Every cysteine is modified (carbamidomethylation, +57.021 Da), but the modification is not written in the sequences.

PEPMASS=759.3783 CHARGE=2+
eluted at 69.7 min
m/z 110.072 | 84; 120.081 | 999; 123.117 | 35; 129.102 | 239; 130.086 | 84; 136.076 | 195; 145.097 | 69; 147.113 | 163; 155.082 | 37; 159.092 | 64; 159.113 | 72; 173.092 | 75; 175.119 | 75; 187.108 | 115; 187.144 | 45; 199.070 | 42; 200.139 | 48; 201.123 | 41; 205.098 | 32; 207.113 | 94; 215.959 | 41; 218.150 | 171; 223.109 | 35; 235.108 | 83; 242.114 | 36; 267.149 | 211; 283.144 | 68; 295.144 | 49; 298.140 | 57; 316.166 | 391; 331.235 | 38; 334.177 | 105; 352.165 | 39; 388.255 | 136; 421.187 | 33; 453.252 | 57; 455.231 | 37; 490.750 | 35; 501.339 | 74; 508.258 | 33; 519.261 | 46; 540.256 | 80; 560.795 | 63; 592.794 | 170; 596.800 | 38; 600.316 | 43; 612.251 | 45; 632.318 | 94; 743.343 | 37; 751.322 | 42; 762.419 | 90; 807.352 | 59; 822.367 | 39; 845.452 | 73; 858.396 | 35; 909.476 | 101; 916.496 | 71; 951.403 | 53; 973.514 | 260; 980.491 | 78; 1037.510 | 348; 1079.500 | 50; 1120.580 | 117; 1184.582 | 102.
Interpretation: VSFFGAM[Oxidation]NM[Oxidation]LGLAK 99%
PTMs: oxidation on M7 and oxidation on M9
Cleavages seen: 11 of 13
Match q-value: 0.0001
Species: Ectocarpus siliculosus
Measured neutral mass: 1516.742 Da
Order taken from the database: V1-S2, N8-M9
Peak annotations: imm(F) 120.081, y1-18 129.102, y1-17 130.086, y1 147.113, a2 159.113, b2 187.108, y2-18 200.139, y2-17 201.123, int FG 205.098, int SF-28 207.113, y2 218.150, int SF 235.108, int FF-28 267.149, int FF 295.144, b3-18 316.166, y3 331.235, b3 334.177, int FFG 352.165, y4 388.255, y8(2+) 455.231, y9(2+) 490.750, y5 501.339, y10(2+) 519.261, y11-64(2+) 560.795, y11(2+) 592.794, y7 762.419, y8-64 845.452, y9-64 916.496, y10-64 973.514, y9 980.491, y10 1037.510, y11-64 1120.580, y11 1184.582

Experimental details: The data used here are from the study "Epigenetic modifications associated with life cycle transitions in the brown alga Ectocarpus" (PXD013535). The sample under study is from Ectocarpus siliculosus. Sample conditions: strain: Ec32; material: histones from isolated nuclei; extract: acid-extracted histones, SDS-PAGE gel band, protease digest. Proteins were subjected to digestion with trypsin. Mass spectrometer Q Exactive HF-X, fragmentation HCD.